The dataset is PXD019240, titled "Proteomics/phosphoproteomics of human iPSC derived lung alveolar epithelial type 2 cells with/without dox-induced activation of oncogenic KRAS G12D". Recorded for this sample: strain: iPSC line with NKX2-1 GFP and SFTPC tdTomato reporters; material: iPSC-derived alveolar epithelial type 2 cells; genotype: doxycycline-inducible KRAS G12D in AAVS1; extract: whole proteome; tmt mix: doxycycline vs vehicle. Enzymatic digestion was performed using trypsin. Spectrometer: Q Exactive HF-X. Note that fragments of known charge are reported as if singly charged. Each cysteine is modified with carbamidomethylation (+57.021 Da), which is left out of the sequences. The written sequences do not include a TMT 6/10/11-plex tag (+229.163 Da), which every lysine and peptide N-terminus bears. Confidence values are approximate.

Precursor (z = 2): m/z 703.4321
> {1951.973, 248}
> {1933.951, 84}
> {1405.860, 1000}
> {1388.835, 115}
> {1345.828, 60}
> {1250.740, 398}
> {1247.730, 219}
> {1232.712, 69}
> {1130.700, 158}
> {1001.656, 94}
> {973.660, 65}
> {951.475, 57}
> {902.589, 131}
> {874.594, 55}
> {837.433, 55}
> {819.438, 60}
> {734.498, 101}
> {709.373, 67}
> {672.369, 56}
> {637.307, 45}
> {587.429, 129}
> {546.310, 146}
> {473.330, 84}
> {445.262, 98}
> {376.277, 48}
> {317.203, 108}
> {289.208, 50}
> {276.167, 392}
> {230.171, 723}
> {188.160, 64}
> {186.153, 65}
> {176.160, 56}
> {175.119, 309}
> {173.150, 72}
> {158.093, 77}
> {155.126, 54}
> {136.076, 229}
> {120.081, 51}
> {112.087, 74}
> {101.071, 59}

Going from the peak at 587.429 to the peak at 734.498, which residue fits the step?
Observed difference: 147.069. Matching residue: phenylalanine (F). Residue mass: 147.068.

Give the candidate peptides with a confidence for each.
KFPAVETR - 0.99

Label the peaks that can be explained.
m/z 112.087: R-NH3 immonium
m/z 120.081: F immonium
m/z 158.093: y1-NH3
m/z 175.119: y1
m/z 230.171: tag ion
m/z 276.167: y2
m/z 587.429: b1
m/z 672.369: y6
m/z 734.498: b2
m/z 819.438: y7
m/z 874.594: a4
m/z 902.589: b4
m/z 973.660: a5
m/z 1001.656: b5
m/z 1130.700: b6
m/z 1405.860: p

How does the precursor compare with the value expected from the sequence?
Expected m/z 703.4320; deviation +0.1 ppm.

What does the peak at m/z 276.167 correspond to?
m/z 276.167 is due to y2, that is, the last 2 residues (TR), charge 1+.